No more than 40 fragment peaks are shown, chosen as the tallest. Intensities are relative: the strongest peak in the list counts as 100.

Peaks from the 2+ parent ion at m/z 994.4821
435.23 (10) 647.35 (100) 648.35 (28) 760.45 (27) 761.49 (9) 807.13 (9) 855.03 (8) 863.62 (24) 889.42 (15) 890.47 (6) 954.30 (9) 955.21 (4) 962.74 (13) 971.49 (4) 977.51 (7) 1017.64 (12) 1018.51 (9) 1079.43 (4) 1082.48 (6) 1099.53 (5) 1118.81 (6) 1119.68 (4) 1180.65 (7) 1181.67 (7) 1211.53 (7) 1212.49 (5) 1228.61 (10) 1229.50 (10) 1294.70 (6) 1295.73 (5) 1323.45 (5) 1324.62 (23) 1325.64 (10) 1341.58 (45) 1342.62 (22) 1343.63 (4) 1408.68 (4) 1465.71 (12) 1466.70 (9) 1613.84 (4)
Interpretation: YVIM(ox)GNNYQELPDFIR [confident]
Mods: oxidation on M4; Theoretical neutral mass: 1986.9509 Da; Mass error: -0.7 ppm; Explained intensity: 88%; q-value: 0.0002; Measured neutral mass: 1986.950 Da
Fragment annotation:
647.35	y5
1341.58	b11
648.35	y5 isotope
760.45	y6
863.62	y14++
1324.62	b11-NH3
1342.62	b11 isotope
889.42	y7
1017.64	y8
1465.71	y12
1228.61	b10
1325.64	b11-NH3 isotope
435.23	y3
1229.50	b10 isotope
761.49	y6 isotope
1466.70	y12 isotope
954.30	b8-NH3
807.13	y13++
1018.51	y8 isotope
1211.53	b10-NH3
1180.65	y9
1082.48	b9-NH3
1294.70	y10
890.47	y7 isotope
1099.53	b9
1212.49	b10-NH3 isotope
1295.73	y10 isotope
971.49	b8
955.21	b8-NH3 isotope
1408.68	y11

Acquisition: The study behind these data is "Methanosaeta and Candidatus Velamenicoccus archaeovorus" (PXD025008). Proteins were subjected to digestion with trypsin. The mass spectrometer used was LTQ Orbitrap Velos, with CID as the fragmentation method. The fragment scans are low resolution (about ±0.5 m/z).